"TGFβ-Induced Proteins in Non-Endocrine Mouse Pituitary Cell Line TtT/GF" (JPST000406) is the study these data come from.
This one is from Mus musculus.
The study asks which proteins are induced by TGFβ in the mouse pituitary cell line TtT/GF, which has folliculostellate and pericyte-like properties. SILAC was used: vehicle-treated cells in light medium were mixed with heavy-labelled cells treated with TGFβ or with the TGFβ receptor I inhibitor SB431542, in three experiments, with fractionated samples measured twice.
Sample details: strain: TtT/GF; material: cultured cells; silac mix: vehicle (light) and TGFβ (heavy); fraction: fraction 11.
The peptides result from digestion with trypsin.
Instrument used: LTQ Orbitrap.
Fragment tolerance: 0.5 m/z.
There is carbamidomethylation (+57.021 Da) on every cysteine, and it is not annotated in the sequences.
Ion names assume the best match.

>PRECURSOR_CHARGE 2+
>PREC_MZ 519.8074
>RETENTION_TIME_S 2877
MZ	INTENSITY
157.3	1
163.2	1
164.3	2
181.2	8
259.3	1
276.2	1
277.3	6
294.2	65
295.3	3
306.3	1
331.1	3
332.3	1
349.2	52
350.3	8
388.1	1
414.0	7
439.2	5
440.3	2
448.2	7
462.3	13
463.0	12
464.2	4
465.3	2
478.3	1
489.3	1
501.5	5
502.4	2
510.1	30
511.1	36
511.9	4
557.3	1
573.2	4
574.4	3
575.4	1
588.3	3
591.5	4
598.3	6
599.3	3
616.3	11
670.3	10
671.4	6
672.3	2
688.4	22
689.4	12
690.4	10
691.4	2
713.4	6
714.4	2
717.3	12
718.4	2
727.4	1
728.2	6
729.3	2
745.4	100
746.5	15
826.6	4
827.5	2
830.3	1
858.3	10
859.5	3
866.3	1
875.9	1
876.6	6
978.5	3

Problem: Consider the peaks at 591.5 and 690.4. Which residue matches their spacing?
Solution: Observed difference: 98.9. Matching residue: valine (V). Residue mass: 99.1.

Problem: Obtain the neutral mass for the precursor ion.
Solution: The value is 1037.600 Da, the product of (m/z − 1.00728) and 2.

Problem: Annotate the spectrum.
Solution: 181.2: y1; 294.2: y2; 591.5: y5; 690.4: y6; 876.6: y8; 349.2: b3; 448.2: b4; 616.3: b6; 745.4: b7; 858.3: b8; 277.3: y2-17; 573.2: y5-18; 331.1: b3-18; 598.3: b6-18; 588.3: a6; 511.1: precursor-18^2; 350.3: b3+i; 691.4: y6+i; 746.5: b7+i

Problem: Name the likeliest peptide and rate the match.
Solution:
- R[+6.0201]GEVPAELR[+6.0201] 99%

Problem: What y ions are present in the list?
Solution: y1, y2, y5, y6 and y8.

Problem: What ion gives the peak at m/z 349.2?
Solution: The ion observed at m/z 349.2 is b3. It represents the first 3 residues (RGE), charge 1+.

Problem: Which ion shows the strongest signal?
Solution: mz=745.4; ion=b7; description=the first 7 residues (RGEVPAE), charge 1+

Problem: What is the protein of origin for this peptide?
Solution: NSFL1 cofactor p47 (Nsfl1c, Q9CZ44), residues 215 to 223.